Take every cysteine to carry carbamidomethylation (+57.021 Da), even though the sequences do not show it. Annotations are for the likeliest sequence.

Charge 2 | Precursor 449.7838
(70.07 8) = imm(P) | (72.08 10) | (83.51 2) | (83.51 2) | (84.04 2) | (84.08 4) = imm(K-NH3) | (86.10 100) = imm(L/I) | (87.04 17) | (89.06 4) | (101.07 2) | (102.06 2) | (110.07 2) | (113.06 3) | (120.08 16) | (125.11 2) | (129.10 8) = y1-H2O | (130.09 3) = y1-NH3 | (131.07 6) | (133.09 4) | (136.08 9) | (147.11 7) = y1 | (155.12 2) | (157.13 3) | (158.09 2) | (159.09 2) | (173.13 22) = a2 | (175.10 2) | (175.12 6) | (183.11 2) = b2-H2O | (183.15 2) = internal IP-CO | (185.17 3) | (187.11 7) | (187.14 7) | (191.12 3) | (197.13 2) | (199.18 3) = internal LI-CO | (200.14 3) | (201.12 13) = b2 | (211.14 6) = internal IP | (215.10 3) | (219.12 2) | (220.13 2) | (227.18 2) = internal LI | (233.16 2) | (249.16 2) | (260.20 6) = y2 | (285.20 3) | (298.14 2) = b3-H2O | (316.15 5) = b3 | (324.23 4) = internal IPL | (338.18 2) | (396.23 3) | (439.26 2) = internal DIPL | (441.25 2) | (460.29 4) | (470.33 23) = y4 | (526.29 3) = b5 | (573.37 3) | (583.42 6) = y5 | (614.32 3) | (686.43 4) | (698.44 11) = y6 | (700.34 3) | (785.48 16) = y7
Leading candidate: LSDIPLIK (very high, 99%)
Calculated mass: 897.5535 Da
Error: -0.5 ppm
Backbone bonds with an ion: 7 of 7
Measured neutral mass: 897.553 Da

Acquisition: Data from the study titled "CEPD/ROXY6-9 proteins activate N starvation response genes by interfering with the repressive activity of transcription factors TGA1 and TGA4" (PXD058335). Source organism: Arabidopsis thaliana. Sample conditions: strain: Col-0; material: root; treatment: biotin 150 µM, 1 h; extract: streptavidin pull-down of biotinylated proteins. Protease: trypsin. What were the spectra measured on? Q Exactive HF. Multiply charged fragments may be listed at their singly charged m/z, since the data were charge-deconvoluted.